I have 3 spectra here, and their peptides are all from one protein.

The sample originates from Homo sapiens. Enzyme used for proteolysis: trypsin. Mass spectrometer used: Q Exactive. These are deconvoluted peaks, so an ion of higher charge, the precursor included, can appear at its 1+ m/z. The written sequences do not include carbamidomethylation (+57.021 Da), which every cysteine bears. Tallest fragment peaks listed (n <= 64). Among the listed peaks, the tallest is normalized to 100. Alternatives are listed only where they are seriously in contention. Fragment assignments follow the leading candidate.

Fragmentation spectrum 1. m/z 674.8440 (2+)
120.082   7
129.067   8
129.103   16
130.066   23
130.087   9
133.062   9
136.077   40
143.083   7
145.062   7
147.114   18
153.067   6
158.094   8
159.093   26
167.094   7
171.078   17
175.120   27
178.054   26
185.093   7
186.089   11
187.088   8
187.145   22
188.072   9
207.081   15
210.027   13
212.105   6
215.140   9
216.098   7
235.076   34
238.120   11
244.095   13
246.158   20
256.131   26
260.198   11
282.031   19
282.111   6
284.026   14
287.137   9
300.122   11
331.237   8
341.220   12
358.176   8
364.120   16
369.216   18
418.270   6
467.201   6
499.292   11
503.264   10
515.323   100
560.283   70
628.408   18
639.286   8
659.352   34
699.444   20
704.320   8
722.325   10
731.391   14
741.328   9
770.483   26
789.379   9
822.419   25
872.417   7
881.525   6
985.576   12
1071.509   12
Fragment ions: y1 +K (147.114), y2 +L (260.198), y3 +A (331.237), y4 +S (418.270), y5 +P (515.323), y6 +L (628.408), y7 +A (699.444), y8 +A (770.483), y10 +SQ (985.576), b2 +M(+15.99)S (235.076), b3 +E (364.120), y1-18 (129.103), y1-17 (130.087), y7-18(2+) (341.220), b2-64 (171.078), b3-64 (300.122), a2 (207.081), int. PSA-18 (238.120), int. PSA (256.131), int. SQA (287.137), int. SQAA (358.176), int. ALPS (369.216)
Putative peptide: M(+15.99)SESQAALPSALK (firm, 99%)

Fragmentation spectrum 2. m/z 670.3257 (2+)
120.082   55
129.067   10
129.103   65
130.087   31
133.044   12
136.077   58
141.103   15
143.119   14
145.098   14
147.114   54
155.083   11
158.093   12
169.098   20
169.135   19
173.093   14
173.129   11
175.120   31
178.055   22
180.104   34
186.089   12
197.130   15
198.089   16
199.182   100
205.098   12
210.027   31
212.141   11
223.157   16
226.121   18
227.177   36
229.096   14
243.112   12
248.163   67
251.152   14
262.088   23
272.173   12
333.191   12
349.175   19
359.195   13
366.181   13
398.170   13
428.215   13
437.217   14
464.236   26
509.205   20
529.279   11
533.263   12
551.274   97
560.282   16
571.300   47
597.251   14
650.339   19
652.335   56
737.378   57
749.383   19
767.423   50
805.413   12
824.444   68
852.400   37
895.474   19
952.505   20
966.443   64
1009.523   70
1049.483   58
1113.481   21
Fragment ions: y1 +K (147.114), y2 +T (248.163), y4 +SE (464.236), y5 +S (551.274), y6 +V (650.339), y7 +S (737.378), y8 +D (852.400), y9 +N (966.443), y10 +M(+15.99) (1113.481), b2 +LL (227.177), y1-18 (129.103), y1-17 (130.087), y3-18 (359.195), y5-18 (533.263), y10-64 (1049.483), a2 (199.182)
Putative peptide: LLM(+15.99)NDSVSSETK (firm, 99%)

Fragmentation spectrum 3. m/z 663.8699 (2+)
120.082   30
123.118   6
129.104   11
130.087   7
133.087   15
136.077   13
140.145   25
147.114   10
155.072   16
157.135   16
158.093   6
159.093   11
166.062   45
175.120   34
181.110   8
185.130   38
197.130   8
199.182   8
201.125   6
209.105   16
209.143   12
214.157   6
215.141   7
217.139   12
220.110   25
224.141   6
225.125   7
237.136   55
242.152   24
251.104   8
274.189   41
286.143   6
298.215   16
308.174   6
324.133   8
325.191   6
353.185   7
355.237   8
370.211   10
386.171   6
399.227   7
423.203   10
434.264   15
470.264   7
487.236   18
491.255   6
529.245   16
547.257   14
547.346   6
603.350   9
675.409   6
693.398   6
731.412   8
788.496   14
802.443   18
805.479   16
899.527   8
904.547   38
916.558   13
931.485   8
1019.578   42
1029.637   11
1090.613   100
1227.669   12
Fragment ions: y1 +R (175.120), y6 (805.479), y7 +V (904.547), y8 +D (1019.578), y9 +A (1090.613), y10 +H (1227.669), b2 +VH (237.136), b3 +A (308.174), b4 +D (423.203), y1-17 (158.093), a2 (209.143), int. ADV (286.143), int. LAL (298.215), int. HAD (324.133), int. ADVL (399.227), F immonium (120.082), W immonium (159.093)
Putative peptide: VHADVLALWFR (firm, 99%)

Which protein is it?
AP-4 complex subunit epsilon-1 (AP4E1, Q9UPM8).

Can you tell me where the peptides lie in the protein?
LLMNDSVSSETK (540-551), MSESQAALPSALK (1058-1070), VHADVLALWFR (1106-1116).

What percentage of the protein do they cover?
The protein has 1137 residues and they cover 36 of them (3%).